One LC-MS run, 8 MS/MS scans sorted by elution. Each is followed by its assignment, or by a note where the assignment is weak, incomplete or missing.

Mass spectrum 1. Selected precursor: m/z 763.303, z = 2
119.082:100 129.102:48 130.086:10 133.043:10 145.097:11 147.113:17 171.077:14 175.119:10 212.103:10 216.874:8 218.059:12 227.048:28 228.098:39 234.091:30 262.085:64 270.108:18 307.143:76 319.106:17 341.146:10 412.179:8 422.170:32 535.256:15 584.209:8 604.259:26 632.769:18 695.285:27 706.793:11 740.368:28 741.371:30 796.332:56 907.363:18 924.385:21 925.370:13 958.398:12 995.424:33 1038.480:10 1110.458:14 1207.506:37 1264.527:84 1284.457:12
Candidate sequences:
* TC[Carbamidomethyl]GPDAQTC[Carbamidomethyl]LDC[Carbamidomethyl]K	90%
Modifications: carbamidomethylation on C2, carbamidomethylation on C9 and carbamidomethylation on C12
Theoretical neutral mass: 1524.6007 Da
Backbone bonds with an ion: 11 of 12
Interpreted peaks:
129.102,y1-H2O
130.086,y1-NH3
133.043,immonium C(cam)
147.113,y1
218.059,int C[Carbamidomethyl]G
234.091,a2
262.085,b2
270.108,int GPD
307.143,y2
319.106,b3
341.146,int GPDA
422.170,y3
535.256,y4
584.209,b6-H2O
604.259,y10²⁺
632.769,y11²⁺
695.285,y5
796.332,y6
907.363,y7-NH3
924.385,y7
995.424,y8
1110.458,y9
1207.506,y10
1264.527,y11

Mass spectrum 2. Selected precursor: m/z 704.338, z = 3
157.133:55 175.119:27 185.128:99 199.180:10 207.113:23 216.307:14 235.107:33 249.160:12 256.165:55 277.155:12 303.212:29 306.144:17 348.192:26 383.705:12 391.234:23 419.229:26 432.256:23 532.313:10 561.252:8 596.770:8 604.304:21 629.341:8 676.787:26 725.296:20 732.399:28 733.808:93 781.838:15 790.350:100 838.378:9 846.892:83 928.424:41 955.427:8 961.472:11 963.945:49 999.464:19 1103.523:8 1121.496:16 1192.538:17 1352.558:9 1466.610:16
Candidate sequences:
* LAAYLINC[Carbamidomethyl]AC[Carbamidomethyl]NDKGDEKR	99%
Modifications: carbamidomethylation on C8 and carbamidomethylation on C10
Theoretical neutral mass: 2109.9936 Da
Backbone bonds with an ion: 15 of 17
Interpreted peaks:
157.133,a2
175.119,y1
185.128,b2
207.113,int AY-CO
235.107,int AY
249.160,int YL-CO
256.165,b3
277.155,int YL
303.212,y2
306.144,int AAY
348.192,int AYL
391.234,a4
419.229,b4
432.256,y3
532.313,b5
561.252,y9²⁺
596.770,y10²⁺
604.304,y5
676.787,y11²⁺
725.296,y12-NH3²⁺
732.399,y6
733.808,y12²⁺
781.838,y13-NH3²⁺
790.350,y13²⁺
838.378,y14-NH3²⁺
846.892,y14²⁺
928.424,y15²⁺
955.427,y16-NH3²⁺
961.472,y8
963.945,y16²⁺
999.464,y17²⁺
1121.496,y9
1192.538,y10
1352.558,y11
1466.610,y12

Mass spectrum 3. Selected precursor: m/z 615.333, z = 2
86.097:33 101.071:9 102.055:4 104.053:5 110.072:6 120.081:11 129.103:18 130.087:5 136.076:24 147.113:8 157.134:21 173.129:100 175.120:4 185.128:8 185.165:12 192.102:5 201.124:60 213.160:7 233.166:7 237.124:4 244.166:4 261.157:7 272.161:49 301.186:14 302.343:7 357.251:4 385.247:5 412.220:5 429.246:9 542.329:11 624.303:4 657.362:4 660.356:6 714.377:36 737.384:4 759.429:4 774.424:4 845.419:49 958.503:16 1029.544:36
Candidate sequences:
* TVAIMGDIQGPK	99%
Modifications: none
Theoretical neutral mass: 1228.6486 Da
Backbone bonds with an ion: 10 of 11
Interpreted peaks:
86.097,immonium L/I
101.071,immonium Q
104.053,immonium M
129.103,y1-H2O
130.087,y1-NH3
147.113,y1
157.134,int AI-CO
173.129,a2
185.128,int AI
201.124,b2
244.166,y2
272.161,b3
301.186,y3
357.251,a4
385.247,b4
412.220,y4-NH3
429.246,y4
542.329,y5
657.362,y6
714.377,y7
845.419,y8
958.503,y9
1029.544,y10

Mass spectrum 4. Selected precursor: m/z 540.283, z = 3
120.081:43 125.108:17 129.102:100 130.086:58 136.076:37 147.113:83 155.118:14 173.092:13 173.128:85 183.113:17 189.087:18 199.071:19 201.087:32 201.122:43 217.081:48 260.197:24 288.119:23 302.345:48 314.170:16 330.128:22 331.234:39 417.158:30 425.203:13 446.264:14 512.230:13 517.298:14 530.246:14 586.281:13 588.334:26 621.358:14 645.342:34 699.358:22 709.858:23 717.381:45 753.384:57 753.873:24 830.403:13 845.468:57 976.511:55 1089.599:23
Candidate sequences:
* LSEAELMKEAADALK	99%
Modifications: none
Theoretical neutral mass: 1617.8284 Da
Backbone bonds with an ion: 13 of 14
Interpreted peaks:
129.102,y1-H2O
130.086,y1-NH3
147.113,y1
173.092,int EA-CO
173.128,a2
183.113,b2-H2O
189.087,int SE-CO
199.071,int SE-H2O
201.087,int EA
201.122,b2
217.081,int SE
260.197,y2
288.119,int SEA
314.170,int AEL
330.128,int EAE
331.234,y3
446.264,y4
512.230,b5-H2O
517.298,y5
530.246,b5
588.334,y6
645.342,y12²⁺
709.858,y13²⁺
717.381,y7
753.384,y14²⁺
845.468,y8
976.511,y9
1089.599,y10

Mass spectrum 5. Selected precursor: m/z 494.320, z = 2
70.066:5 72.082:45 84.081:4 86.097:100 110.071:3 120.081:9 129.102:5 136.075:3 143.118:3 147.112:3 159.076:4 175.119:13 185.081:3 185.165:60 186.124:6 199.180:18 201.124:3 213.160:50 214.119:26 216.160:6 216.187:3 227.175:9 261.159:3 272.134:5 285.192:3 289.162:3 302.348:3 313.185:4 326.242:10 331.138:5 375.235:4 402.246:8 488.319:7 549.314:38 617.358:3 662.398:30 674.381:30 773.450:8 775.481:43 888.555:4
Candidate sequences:
* VLLIFLNR	70%
* VLIIFLNR	25%
Mass alone cannot separate the I and L versions.
Interpreted peaks, assuming the first:
72.082,immonium V
86.097,immonium L/I
120.081,immonium F
175.119,y1
185.165,a2
199.180,int LL-CO
213.160,b2
227.175,int LL
261.159,int IF
272.134,y2-NH3
289.162,y2
326.242,b3
402.246,y3
549.314,y4
662.398,y5
775.481,y6

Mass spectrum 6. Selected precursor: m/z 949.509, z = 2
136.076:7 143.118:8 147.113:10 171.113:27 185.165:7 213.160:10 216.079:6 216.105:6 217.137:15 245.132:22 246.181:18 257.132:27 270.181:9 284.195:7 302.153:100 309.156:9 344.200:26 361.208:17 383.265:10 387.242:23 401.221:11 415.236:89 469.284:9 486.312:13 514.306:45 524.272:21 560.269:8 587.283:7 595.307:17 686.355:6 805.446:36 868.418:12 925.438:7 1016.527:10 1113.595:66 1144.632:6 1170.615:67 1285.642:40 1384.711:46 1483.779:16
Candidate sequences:
* AVMLVVDGPPNPLAYDVK	99%
Modifications: none
Theoretical neutral mass: 1897.0019 Da
Backbone bonds with an ion: 13 of 17
Interpreted peaks:
136.076,immonium Y
143.118,a2
147.113,y1
171.113,b2
185.165,int LV-CO
213.160,int LV
217.137,int ML-CO
245.132,int ML
246.181,y2
302.153,b3
309.156,int PPN
344.200,int VML
361.208,y3
387.242,a4
415.236,b4
486.312,a5
514.306,b5
524.272,y4
560.269,int PLAYD
595.307,y5
805.446,y7
1113.595,y10
1170.615,y11
1285.642,y12
1384.711,y13
1483.779,y14

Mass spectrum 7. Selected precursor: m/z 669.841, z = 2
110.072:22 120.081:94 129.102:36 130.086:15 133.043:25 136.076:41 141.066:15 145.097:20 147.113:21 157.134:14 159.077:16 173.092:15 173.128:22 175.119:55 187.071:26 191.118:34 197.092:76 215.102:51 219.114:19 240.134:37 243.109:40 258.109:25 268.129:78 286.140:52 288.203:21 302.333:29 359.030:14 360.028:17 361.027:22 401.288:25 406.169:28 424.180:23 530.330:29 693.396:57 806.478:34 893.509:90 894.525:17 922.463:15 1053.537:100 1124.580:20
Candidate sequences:
* [Acetyl]-ATAC[Carbamidomethyl]SLYELLR	99%
Modifications: acetylation on the N-terminus and carbamidomethylation on C4
Theoretical neutral mass: 1337.6649 Da
Backbone bonds with an ion: 9 of 10
Interpreted peaks:
133.043,immonium C(cam)
136.076,immonium Y
145.097,int TA-CO
173.092,int TA
175.119,y1
197.092,b2-H2O
215.102,b2
268.129,b3-H2O
286.140,b3
288.203,y2
401.288,y3
530.330,y4
693.396,y5
806.478,y6
893.509,y7
1053.537,y8
1124.580,y9

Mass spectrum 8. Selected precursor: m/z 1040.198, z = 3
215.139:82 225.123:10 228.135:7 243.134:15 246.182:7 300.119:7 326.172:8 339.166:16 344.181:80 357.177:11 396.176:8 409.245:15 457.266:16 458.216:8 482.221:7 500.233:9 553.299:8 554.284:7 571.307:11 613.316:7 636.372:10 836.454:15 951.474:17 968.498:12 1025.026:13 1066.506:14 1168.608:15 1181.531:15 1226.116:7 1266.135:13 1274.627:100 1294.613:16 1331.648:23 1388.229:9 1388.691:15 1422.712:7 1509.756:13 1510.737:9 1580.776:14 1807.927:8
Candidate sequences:
* TLELNPDSSIIQNLASKLDDDAENLYVK	99%
Modifications: none
Theoretical neutral mass: 3117.5718 Da
Backbone bonds with an ion: 20 of 27
Interpreted peaks:
215.139,b2
225.123,int LE-H2O
228.135,int LN
243.134,int LE
246.182,y2
300.119,int PDS
326.172,b3-H2O
339.166,int ELN-H2O
344.181,b3
357.177,int ELN
409.245,y3
457.266,b4
500.233,int PDSSI
553.299,b5-H2O
554.284,b5-NH3
571.307,b5
613.316,int PDSSII
636.372,y5
836.454,y7
951.474,y8
968.498,y17²⁺
1025.026,y18²⁺
1066.506,y9
1168.608,y21²⁺
1181.531,y10
1226.116,y22²⁺
1266.135,y23-NH3²⁺
1274.627,y23²⁺
1294.613,y11
1331.648,y24²⁺
1422.712,y12
1509.756,y13
1580.776,y14
1807.927,y16

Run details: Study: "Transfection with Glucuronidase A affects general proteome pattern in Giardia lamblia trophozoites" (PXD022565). Sampled organism(s): Giardia duodenalis assemblage B. Sample details: strain: WBC6; material: trophozoites; genotype: wild type (untransfected); medium: modified TYI-S-33. Cleaved with trypsin. Acquired on Q Exactive HF with HCD.